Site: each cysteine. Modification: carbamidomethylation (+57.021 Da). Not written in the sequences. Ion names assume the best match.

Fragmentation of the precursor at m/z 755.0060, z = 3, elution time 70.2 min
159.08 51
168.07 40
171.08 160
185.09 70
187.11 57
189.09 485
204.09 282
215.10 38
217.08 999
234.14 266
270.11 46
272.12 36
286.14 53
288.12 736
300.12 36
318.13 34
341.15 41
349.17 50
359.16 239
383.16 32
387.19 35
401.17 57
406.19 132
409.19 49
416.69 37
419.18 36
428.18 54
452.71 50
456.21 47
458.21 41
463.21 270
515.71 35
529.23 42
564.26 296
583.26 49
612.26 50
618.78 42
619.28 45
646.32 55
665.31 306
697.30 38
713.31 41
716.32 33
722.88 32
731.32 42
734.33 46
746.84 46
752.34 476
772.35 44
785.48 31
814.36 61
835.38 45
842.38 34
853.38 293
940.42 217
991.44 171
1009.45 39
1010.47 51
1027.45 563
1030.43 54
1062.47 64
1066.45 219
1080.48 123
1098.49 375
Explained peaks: 159.08 int. AS; 187.11 int. DV-28; 189.09 a2; 215.10 int. DV; 217.08 b2; 234.14 y2; 270.11 b3-18; 272.12 int. EAA; 286.14 int. DVA; 288.12 b3; 300.12 int. TTD-18; 318.13 int. TTD; 341.15 b4-18; 349.17 y3; 359.16 b4; 387.19 int. TDVA; 406.19 y4; 419.18 int. TTTD; 428.18 b5-18; 463.21 y5; 529.23 b6-18; 564.26 y6; 665.31 y7; 731.32 b8-18; 734.33 y8-18; 752.34 y8; 835.38 y9-18; 853.38 y9; 940.42 y10; 1009.45 y11-18; 1027.45 y11; 1066.45 b11; 1080.48 y12-18; 1098.49 y12
Best candidate: SEAASTTTTTDVASSTSTTGGDSK
Posterior probability: 0.99
Modifications: none; Chemical formula: C87H147N25O45; Theoretical neutral mass: 2261.9983 Da; Backbone bonds with an ion: 15 of 23; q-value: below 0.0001; Observed mass: 2261.996 Da; Order not shown by the fragments: S1-E2, S5-D11, S23-K24

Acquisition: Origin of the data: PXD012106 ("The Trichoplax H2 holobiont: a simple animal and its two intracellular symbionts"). Species of origin: Trichoplax sp. H2. The sample: material: whole animals. Enzyme: trypsin. Instrument: Q Exactive; fragmentation: HCD.